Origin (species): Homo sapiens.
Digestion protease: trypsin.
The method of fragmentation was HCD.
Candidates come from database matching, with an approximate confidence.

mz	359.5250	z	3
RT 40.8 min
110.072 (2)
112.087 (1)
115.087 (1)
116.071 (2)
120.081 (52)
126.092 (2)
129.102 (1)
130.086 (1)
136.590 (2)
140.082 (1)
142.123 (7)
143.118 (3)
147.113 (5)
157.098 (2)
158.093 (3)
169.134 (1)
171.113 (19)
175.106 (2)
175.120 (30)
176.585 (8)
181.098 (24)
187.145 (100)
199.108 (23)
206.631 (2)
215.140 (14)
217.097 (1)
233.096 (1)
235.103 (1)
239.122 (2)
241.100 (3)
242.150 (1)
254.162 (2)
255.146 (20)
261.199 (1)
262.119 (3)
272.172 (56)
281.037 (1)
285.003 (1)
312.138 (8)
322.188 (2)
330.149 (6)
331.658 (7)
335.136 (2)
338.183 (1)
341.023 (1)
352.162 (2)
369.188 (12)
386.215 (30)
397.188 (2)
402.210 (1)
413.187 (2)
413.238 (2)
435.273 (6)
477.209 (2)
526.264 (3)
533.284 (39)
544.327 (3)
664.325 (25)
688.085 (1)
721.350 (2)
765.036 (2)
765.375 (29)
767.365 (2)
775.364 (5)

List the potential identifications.
TIPTMFNPR, almost certain, 99%

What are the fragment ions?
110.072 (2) [unassigned]
112.087 (1) [imm(R-NH3)]
115.087 (1) [unassigned]
116.071 (2) [unassigned]
120.081 (52) [imm(F)]
126.092 (2) [unassigned]
129.102 (1) [unassigned]
130.086 (1) [unassigned]
136.590 (2) [y2++]
140.082 (1) [unassigned]
142.123 (7) [unassigned]
143.118 (3) [unassigned]
147.113 (5) [unassigned]
157.098 (2) [unassigned]
158.093 (3) [y1-NH3]
169.134 (1) [unassigned]
171.113 (19) [internal-PT-CO]
175.106 (2) [unassigned]
175.120 (30) [y1]
176.585 (8) [unassigned]
181.098 (24) [internal-PT-H2O]
187.145 (100) [a2]
199.108 (23) [internal-PT]
206.631 (2) [unassigned]
215.140 (14) [b2]
217.097 (1) [unassigned]
233.096 (1) [internal-TM]
235.103 (1) [unassigned]
239.122 (2) [unassigned]
241.100 (3) [unassigned]
242.150 (1) [unassigned]
254.162 (2) [y2-H2O]
255.146 (20) [y2-NH3]
261.199 (1) [unassigned]
262.119 (3) [internal-FN]
272.172 (56) [y2]
281.037 (1) [unassigned]
285.003 (1) [unassigned]
312.138 (8) [internal-PTM-H2O]
322.188 (2) [unassigned]
330.149 (6) [internal-PTM]
331.658 (7) [unassigned]
335.136 (2) [unassigned]
338.183 (1) [unassigned]
341.023 (1) [unassigned]
352.162 (2) [unassigned]
369.188 (12) [y3-NH3]
386.215 (30) [y3]
397.188 (2) [unassigned]
402.210 (1) [unassigned]
413.187 (2) [unassigned]
413.238 (2) [b4]
435.273 (6) [unassigned]
477.209 (2) [unassigned]
526.264 (3) [unassigned]
533.284 (39) [y4]
544.327 (3) [unassigned]
664.325 (25) [y5]
688.085 (1) [unassigned]
721.350 (2) [unassigned]
765.036 (2) [unassigned]
765.375 (29) [y6]
767.365 (2) [unassigned]
775.364 (5) [unassigned]

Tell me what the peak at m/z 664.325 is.
The m/z 664.325 peak is y5, meaning the last 5 residues (MFNPR), charge 1+.

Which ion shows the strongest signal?
You are looking at a2 at m/z 187.145, which corresponds to the first 2 residues (TI), charge 1+, minus CO.

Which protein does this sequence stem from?
Kelch-like protein 10 (KLHL10, Q6JEL2), residues 509 to 517.